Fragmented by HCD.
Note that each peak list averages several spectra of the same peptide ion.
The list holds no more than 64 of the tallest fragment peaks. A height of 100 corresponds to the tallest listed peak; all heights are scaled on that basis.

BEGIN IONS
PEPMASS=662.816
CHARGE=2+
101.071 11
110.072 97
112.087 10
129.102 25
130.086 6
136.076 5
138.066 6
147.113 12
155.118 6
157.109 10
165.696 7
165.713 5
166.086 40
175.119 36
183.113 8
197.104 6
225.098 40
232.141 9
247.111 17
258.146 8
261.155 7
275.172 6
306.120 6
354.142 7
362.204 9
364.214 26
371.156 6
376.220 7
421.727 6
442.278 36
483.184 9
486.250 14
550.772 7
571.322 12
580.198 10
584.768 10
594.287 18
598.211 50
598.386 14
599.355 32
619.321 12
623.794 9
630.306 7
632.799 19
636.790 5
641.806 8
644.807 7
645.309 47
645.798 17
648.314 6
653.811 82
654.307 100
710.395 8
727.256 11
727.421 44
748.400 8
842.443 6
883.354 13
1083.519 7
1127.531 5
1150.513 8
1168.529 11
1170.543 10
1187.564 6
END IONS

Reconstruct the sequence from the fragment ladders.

The precursor's neutral mass is 1323.617 Da, given m/z 662.816 and charge 2+.

The y-ion series, read from the C-terminus, with a start of 19.018 (water plus a proton):
y1 175.119: +156.101 = R
y2 232.141: +57.022 = G
y4 442.278: +210.137 = maybe L/I + P; order not shown
y6 727.421: +285.143 = maybe E + R, or V + W; order not shown
y7 842.443: +115.022 = D
y? 1187.564: +345.121 = a stretch of undetermined residues
From the final y ion to the full peptide (MH+): 137.06 = H

b series (read from the N-terminus; start 1.007, a proton):
b2 225.098: +224.091 = maybe H + S; order not shown
b3 354.142: +129.044 = E
b4 483.184: +129.042 = E
b5 598.211: +115.027 = D
b6 727.256: +129.045 = E
b7 883.354: +156.098 = R
b? 1150.513: +267.159 = a stretch of undetermined residues
From the last b ion to the whole peptide (MH+, less water): 156.10 = R

Across the two ladders, b 225.098 to the complement of y 1187.564: 87.03 = S

Together the steps give HSEEDER<gap 210.137>GR, with each open stretch written as its mass.

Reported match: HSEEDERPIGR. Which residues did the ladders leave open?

210.137 Da is PI, whose residues add up to 210.137.
Its calculated mass is 1323.617 Da, and the precursor gives 1323.617.

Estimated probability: 0.99
Peaks accounted for:
* 110.072 = immonium H
* 112.087 = immonium R-NH3
* 157.109 = y1-H2O
* 175.119 = y1
* 197.104 = a2
* 225.098 = b2
* 232.141 = y2
* 354.142 = b3
* 364.214 = y6^2+
* 421.727 = y7^2+
* 442.278 = y4
* 483.184 = b4
* 486.250 = y8^2+
* 550.772 = y9^2+
* 580.198 = b5-H2O
* 594.287 = y10^2+
* 598.211 = b5
* 653.811 = precursor-H2O^2+
* 654.307 = precursor-NH3^2+
* 710.395 = y6-NH3
* 727.256 = b6
* 727.421 = y6
* 842.443 = y7
* 883.354 = b7
* 1150.513 = b10
* 1170.543 = y10-NH3
* 1187.564 = y10